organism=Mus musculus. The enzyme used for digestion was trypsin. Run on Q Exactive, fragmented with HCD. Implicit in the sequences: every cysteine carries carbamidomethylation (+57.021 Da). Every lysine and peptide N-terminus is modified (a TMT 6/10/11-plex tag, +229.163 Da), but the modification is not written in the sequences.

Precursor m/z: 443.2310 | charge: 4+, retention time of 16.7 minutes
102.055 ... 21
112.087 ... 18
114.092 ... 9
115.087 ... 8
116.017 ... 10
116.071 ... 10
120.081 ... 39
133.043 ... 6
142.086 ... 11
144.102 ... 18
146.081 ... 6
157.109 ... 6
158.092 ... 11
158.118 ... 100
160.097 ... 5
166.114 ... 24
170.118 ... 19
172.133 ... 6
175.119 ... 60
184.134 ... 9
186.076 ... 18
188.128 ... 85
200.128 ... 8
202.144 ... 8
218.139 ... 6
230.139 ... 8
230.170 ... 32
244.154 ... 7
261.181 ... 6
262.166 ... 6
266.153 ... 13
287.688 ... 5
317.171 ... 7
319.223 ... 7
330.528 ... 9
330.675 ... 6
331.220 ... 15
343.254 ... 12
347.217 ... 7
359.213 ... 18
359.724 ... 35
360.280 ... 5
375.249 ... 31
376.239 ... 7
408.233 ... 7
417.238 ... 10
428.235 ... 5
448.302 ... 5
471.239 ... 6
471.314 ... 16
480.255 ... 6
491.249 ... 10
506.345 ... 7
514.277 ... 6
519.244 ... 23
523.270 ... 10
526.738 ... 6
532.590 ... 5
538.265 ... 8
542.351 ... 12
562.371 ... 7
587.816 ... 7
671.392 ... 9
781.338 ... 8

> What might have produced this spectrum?
ECFDRDGKER
Posterior probability: 0.99
Lower-ranked matches: nothing close

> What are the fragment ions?
ion	m/z
y(1)	175.119
imm F	120.081
y(4)++	359.724
tag ion	230.170
b(2)	519.244
imm E	102.055
b(1)	359.213
imm R-NH3	112.087
y(1)-NH3	158.092
a(2)	491.249
y(5)++	417.238
y(6)+++	330.528
b(4)	781.338
y(5)-H2O++	408.233
b(6)++	526.738
imm C(cam)	133.043
y(1)-H2O	157.109
y(9)+++	471.239

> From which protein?
Major vault protein (Mvp, Q9EQK5), residues 181 to 190.

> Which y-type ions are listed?
y1, y4, y5, y6 and y9.

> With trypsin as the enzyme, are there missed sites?
Yes, 2; the enzyme did not cut after R5 and K8.

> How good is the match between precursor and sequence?
Expected m/z 443.2306; deviation +0.9 ppm.